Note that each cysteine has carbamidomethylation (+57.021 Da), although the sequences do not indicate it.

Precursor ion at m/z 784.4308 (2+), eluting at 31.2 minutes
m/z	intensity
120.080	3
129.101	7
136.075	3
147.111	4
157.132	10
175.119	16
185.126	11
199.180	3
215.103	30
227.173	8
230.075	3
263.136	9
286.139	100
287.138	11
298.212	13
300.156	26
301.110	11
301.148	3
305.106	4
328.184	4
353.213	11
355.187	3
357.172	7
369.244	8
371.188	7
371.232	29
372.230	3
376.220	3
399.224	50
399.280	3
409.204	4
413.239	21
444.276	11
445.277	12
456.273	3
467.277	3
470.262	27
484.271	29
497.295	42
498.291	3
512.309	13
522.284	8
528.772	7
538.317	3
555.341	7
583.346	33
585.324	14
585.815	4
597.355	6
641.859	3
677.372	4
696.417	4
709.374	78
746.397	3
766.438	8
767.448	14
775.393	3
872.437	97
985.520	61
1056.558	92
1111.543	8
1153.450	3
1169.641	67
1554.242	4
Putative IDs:
* VDAILAIYPDGHKR (prob. 99%)
Bonds covered: 9 of 13
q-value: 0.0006
Organism: Psylliodes chrysocephalus
Stretches of unproven order: V1-D2, P9-D10, G11-K13
Peaks accounted for: 286.14 is b3, 872.44 is y7, 1056.56 is y9, 709.37 is y6, 1169.64 is y10, 985.52 is y8, 399.22 is b4, 497.30 is y4, 583.35 is b6, 215.10 is b2, 300.16 is DAI internal, 413.24 is DAIL internal, 175.12 is y1, 585.32 is y10(2+), 298.21 is AIL internal, 512.31 is b5, 136.08 is imm(Y)

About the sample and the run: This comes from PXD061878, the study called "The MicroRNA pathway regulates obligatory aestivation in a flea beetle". Organism: Psylliodes chrysocephalus. Conditions of this sample: material: whole body, adult females (pool of 4). Digestion of the proteins employed trypsin. Precursors were fragmented using HCD; instrument: Q Exactive.